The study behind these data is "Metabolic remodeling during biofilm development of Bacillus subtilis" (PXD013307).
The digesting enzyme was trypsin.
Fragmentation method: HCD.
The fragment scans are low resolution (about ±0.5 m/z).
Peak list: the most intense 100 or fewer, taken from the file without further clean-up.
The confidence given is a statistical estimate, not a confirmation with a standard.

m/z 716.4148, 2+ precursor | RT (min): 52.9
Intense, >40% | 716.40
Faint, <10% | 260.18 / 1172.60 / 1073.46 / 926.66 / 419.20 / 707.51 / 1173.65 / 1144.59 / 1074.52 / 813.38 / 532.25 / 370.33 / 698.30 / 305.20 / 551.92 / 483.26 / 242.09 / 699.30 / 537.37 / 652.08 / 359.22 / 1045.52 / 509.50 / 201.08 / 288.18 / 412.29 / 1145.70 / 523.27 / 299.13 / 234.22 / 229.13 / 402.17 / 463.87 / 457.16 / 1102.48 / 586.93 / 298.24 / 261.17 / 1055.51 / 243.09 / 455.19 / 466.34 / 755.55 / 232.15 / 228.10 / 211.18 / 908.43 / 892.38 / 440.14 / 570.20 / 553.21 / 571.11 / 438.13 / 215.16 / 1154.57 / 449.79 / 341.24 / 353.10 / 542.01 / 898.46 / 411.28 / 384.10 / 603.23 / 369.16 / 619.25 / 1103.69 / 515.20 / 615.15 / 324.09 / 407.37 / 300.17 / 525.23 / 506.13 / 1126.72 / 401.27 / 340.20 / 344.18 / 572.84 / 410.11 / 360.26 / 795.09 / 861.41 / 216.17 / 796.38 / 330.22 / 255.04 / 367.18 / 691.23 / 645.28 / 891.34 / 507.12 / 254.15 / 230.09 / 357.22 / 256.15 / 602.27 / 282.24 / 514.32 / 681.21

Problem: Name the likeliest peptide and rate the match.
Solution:
1) EGLDRLELFVLK [0.99]

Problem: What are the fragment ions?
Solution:
260.18	y2
282.24	b3-H2O
300.17	b3
341.24	y3-H2O
359.22	y3
360.26	y3 M+1
509.50	y8^2
553.21	b5-H2O
602.27	y5-NH3
619.25	y5
652.08	y11^2
707.51	precursor-H2O^2
796.38	b7-NH3
813.38	b7
861.41	y7
898.46	a8
908.43	b8-H2O
1045.52	a9
1055.51	b9-H2O
1073.46	b9
1074.52	b9 M+1
1154.57	b10-H2O
1172.60	b10
1173.65	b10 M+1

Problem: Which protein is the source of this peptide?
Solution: Probable N-acetyl-LL-diaminopimelate aminotransferase (dapX, P16524), residues 370 to 381.